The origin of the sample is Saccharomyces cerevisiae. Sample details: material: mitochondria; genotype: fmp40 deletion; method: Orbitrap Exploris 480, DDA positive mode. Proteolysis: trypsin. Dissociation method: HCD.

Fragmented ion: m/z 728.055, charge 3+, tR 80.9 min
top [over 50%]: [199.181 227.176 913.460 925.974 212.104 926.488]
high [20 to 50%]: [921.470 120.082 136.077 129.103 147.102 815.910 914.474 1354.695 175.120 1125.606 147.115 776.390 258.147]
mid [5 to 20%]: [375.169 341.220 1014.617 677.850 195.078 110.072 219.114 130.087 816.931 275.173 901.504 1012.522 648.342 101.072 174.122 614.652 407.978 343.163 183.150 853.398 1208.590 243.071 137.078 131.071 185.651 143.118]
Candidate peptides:
1. ILNPNYLNDLVHQMELQK: secure, 99%
Formula: C97H156N26O29S | Theoretical neutral mass: 2181.1252 Da | Intensity explained: 62% | Bonds covered: 11 of 17 | Source protein: Mitochondrial aspartate-glutamate transporter AGC1 (AGC1, Q12482) | Location: 495-512 | Organism: Saccharomyces cerevisiae | Order not fixed by the main ion series: P4-N5, Y6-L7, N8-D9, M14-L16
Fragment annotation: a2 = 199.181, b2 = 227.176, y7 = 913.460, internal NP = 212.104, y15++ = 921.470, imm(Y) = 136.077, y1-H2O = 129.103, y13++ = 815.910, y11 = 1354.695, y9 = 1125.606, y1 = 147.115, y6 = 776.390, y2-NH3 = 258.147, internal PNY = 375.169, b3 = 341.220, y11++ = 677.850, imm(H) = 110.072, y1-NH3 = 130.087, y2 = 275.173, y8 = 1012.522, y5 = 648.342, imm(Q) = 101.072, y15+++ = 614.652, internal LND = 343.163